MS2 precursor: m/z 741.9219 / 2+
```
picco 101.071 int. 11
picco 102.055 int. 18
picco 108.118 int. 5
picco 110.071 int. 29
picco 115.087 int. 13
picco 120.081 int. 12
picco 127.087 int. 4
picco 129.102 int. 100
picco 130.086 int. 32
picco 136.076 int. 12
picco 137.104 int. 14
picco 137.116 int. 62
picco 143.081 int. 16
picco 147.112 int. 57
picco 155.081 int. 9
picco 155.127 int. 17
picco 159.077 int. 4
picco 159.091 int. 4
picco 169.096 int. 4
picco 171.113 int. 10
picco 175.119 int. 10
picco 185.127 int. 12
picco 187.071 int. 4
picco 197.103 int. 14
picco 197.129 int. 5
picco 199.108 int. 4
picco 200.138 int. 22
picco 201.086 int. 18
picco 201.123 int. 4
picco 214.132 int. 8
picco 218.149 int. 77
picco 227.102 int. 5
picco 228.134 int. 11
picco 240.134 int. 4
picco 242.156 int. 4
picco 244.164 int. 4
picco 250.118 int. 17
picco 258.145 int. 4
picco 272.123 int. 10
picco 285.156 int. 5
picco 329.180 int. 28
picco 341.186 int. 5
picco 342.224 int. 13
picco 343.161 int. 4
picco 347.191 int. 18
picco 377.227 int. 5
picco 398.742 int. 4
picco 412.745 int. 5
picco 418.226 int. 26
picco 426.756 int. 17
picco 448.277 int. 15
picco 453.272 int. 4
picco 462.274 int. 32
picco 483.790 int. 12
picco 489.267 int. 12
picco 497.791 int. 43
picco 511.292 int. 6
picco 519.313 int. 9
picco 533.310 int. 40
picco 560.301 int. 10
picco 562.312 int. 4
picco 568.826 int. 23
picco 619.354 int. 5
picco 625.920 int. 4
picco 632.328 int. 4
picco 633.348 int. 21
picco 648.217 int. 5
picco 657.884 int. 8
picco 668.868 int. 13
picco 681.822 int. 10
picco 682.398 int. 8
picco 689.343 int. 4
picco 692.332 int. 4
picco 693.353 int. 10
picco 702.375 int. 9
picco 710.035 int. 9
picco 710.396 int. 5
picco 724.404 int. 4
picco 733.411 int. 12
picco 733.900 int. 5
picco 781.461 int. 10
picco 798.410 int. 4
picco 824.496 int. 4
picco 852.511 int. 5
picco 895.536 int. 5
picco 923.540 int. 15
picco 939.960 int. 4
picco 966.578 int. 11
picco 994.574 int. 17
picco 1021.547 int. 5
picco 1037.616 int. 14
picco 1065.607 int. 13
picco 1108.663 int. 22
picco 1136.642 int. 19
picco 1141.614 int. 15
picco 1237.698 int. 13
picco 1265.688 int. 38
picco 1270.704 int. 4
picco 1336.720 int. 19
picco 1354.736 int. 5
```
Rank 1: GRKPGSVVAAAAAEAK 99%
Modifications: none | Elemental formula: C63H111N21O20 | Calculated monoisotopic mass: 1481.8314 Da | Precursor error: -1.5 ppm | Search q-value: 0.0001 | Protein match: Methyl-CpG-binding protein 2 (MECP2, P51608) | Organism: Homo sapiens
Assigned peaks: 102.055 (E immonium), 115.087 (AA-CO internal), 127.087 (PG-CO internal), 129.102 (y1-H2O), 130.086 (y1-NH3), 143.081 (AA internal), 147.112 (y1), 155.081 (PG internal), 171.113 (VA internal), 197.103 (b2-NH3), 200.138 (y2-H2O), 201.086 (AE internal), 201.123 (y2-NH3), 214.132 (b2), 218.149 (y2), 272.123 (AAE internal), 285.156 (AAAA internal), 329.180 (y3-H2O), 342.224 (b3), 343.161 (AAAE internal), 347.191 (y3), 418.226 (y4), 426.756 (b9^2), 453.272 (b10-H2O^2), 462.274 (b10^2), 489.267 (y5), 497.791 (b11^2), 533.310 (b12^2), 560.301 (y6), 562.312 (y13-H2O^2), 568.826 (b13^2), 633.348 (b14^2), 668.868 (b15^2), 682.398 (b7), 702.375 (y8), 733.411 (prec-NH3^2), 781.461 (b8), 852.511 (b9), 923.540 (b10), 966.578 (a11), 994.574 (b11), 1037.616 (a12), 1065.607 (b12), 1136.642 (b13), 1141.614 (y13), 1237.698 (a14), 1265.688 (b14), 1336.720 (b15)

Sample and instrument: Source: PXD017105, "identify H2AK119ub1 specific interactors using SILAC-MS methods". Biological source: Homo sapiens. Experimental condition: strain: HEK293T; material: nuclear extract pull-down; extract: mononucleosome pull-down, in-gel digest; bait: H2AK119ub1 mononucleosome and unmodified H2A mononucleosome mixed. Enzyme: trypsin. Instrument: Q Exactive; fragmentation: HCD.